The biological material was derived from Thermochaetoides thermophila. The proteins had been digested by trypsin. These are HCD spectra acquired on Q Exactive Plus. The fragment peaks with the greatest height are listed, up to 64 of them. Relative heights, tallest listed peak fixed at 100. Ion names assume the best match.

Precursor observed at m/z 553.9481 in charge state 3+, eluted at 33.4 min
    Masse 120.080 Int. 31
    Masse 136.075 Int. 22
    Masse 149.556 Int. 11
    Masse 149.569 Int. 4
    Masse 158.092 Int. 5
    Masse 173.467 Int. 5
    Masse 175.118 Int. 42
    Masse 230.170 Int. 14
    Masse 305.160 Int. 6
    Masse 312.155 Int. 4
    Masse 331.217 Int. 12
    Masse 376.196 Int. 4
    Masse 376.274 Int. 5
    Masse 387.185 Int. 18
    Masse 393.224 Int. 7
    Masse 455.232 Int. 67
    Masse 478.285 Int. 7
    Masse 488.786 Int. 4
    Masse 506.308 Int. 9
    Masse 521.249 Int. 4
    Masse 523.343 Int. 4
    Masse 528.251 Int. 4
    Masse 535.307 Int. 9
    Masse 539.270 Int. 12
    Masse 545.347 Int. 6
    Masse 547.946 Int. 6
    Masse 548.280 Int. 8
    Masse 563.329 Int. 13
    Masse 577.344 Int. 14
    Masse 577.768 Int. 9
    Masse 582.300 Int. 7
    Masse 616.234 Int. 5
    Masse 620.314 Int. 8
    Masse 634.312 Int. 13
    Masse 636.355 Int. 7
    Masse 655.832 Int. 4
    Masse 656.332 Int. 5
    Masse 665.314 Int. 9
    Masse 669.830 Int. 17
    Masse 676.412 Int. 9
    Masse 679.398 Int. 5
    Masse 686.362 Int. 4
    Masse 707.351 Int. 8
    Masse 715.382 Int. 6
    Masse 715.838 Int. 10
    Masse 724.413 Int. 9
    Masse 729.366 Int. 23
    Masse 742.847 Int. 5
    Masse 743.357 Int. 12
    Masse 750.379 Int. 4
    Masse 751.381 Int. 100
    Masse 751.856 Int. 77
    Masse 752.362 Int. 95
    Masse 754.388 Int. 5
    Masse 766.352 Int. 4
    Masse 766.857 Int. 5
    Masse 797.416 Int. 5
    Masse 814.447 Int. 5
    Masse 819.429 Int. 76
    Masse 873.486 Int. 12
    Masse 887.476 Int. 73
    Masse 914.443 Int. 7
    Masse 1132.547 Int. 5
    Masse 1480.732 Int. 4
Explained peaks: y1 (175.118); y3 (393.224); y4 (506.308); y5 (577.344); y6 (724.413); y7 (887.476); y11++ (665.314); b1 (331.217); b2 (478.285); b3 (535.307); b4 (636.355); y1-NH3 (158.092); y2-NH3 (305.160); y3-NH3 (376.196); parent-H2O+++ (547.946); immonium F (120.080); immonium Y (136.075); tag ion (230.170); parent-H2O+++ 13C (548.280)
Proposed sequence: [TMT6plex]-TFGTDYFAIAFR and a sodium ion in place of a proton (+21.982 Da), position not fixed by the fragments, probability 90%
Protein's organism: Chaetomium thermophilum
Measured neutral mass: 1658.822 Da